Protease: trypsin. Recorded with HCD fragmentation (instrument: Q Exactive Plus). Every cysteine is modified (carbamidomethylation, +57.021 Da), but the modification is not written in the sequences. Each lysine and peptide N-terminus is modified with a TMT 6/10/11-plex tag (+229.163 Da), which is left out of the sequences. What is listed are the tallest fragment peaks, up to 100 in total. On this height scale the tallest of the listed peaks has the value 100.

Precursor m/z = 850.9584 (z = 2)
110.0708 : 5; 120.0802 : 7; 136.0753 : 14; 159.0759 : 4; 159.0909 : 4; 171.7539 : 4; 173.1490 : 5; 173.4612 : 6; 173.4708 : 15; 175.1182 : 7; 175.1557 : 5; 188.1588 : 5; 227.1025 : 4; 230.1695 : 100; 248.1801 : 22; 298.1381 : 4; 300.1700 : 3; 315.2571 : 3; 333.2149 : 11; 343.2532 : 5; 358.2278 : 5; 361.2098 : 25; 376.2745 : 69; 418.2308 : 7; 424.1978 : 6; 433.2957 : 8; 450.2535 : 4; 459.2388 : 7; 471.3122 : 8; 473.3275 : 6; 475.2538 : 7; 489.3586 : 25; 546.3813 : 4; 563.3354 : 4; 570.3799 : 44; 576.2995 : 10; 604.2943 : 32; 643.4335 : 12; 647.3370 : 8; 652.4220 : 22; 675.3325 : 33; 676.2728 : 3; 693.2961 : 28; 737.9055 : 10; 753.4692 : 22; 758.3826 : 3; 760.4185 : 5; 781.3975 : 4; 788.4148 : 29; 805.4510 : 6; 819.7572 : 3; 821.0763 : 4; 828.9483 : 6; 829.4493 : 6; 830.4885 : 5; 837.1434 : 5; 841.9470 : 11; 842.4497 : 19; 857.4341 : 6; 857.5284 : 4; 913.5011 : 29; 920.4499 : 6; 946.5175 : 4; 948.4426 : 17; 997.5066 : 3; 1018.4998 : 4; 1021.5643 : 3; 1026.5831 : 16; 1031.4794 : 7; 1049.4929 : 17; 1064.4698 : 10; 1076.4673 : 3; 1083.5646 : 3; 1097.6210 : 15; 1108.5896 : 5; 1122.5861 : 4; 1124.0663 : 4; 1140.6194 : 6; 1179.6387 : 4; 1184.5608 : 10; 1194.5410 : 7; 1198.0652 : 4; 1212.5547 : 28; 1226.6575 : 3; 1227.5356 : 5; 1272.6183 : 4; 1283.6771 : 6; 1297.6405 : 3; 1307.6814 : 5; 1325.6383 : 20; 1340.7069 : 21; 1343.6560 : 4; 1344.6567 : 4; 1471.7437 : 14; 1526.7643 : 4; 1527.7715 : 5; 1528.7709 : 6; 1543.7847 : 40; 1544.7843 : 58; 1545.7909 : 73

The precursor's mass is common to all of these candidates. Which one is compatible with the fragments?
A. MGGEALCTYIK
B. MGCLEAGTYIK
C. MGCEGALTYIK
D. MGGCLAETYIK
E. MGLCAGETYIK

Answer: A
b and y ions with a match: 20 for A, 12 for B, 12 for C, 14 for D and 12 for E.

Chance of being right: 99%
Ions assigned:
136.08 → immonium Y
230.17 → whole tag
333.21 → a1
361.21 → b1
376.27 → y1
418.23 → b2
475.25 → b3
489.36 → y2
576.30 → a4
604.29 → b4
647.34 → a5
652.42 → y3
675.33 → b5
753.47 → y4
760.42 → a6
788.41 → b6
841.95 → prec-H2O++
842.45 → prec-NH3++
913.50 → y5
920.45 → a7
948.44 → b7
1026.58 → y6
1031.48 → b8-H2O
1049.49 → b8
1097.62 → y7
1184.56 → a9
1194.54 → b9-H2O
1212.55 → b9
1226.66 → y8
1283.68 → y9
1297.64 → a10
1325.64 → b10
1340.71 → y10